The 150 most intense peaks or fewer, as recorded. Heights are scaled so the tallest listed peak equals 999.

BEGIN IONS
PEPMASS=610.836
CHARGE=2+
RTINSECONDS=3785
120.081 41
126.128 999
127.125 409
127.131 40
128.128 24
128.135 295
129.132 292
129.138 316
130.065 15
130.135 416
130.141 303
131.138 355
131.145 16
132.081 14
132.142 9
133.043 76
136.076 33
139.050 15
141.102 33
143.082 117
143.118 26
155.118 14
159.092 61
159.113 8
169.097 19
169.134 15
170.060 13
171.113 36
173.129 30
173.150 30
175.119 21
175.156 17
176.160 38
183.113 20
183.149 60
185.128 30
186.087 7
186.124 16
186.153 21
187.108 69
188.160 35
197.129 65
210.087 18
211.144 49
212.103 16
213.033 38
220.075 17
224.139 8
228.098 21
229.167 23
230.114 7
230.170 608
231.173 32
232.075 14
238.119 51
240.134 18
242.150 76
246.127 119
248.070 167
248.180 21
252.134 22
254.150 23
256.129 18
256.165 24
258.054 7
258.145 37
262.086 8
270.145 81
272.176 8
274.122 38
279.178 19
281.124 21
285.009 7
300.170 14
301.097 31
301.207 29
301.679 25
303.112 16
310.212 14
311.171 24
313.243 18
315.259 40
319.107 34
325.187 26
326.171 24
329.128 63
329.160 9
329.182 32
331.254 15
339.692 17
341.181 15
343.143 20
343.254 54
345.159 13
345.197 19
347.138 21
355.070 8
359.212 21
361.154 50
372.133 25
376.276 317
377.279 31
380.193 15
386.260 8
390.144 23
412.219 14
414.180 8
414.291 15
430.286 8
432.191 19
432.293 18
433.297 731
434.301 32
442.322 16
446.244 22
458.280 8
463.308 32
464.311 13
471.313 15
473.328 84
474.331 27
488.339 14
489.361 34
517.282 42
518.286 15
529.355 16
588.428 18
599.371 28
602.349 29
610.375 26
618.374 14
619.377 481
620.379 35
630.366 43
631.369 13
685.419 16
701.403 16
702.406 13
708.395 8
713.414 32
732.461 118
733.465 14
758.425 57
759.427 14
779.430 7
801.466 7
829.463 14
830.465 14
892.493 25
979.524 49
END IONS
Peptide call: AAVSC[Carbamidomethyl]LWGK[TMT6plex]
Posterior probability: 99%
PTMs: carbamidomethylation on C5 and a TMT 6/10/11-plex tag on K9
Chemical formula: C52[13C]4H90N13[15N]O14S
Monoisotopic mass: 1219.6586 Da
Explained intensity: 70%
Bonds covered: 7 of 8
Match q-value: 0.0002
Neutral mass: 1219.657 Da
Peak labels: tag reporter = 126.128, tag reporter = 127.125, tag reporter = 127.131, tag reporter = 128.128, tag reporter = 128.135, tag reporter = 129.132, tag reporter = 129.138, tag reporter = 130.135, tag reporter = 130.141, tag reporter = 131.138, tag reporter = 131.145, tag reporter 13C = 132.142, imm(C(cam)) = 133.043, b2 = 143.082, imm(W) = 159.092, b3-18 = 224.139, whole tag = 230.170, whole tag 13C = 231.173, AVS-18 internal = 240.134, b3 = 242.150, AVS internal = 258.145, b4-18 = 311.171, VSC[Carbamidomethyl]-18 internal = 329.128, b4 = 329.182, SC[Carbamidomethyl]L-18 internal = 343.143, VSC[Carbamidomethyl] internal = 347.138, SC[Carbamidomethyl]L internal = 361.154, y1 = 376.276, y1 13C = 377.279, y2 = 433.297, y2 13C = 434.301, y3-17 = 602.349, y3 = 619.377, y3 13C = 620.379, y4 = 732.461, y4 13C = 733.465, y5 = 892.493, y6 = 979.524

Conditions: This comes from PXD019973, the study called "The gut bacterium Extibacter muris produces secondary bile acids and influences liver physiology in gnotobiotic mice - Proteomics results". The specimen is from Mus musculus. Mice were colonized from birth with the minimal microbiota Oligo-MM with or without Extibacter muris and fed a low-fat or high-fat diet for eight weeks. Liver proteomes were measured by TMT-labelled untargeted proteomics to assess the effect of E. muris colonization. Recorded for this sample: material: liver. enzyme=trypsin. MS/MS acquired on Q Exactive HF.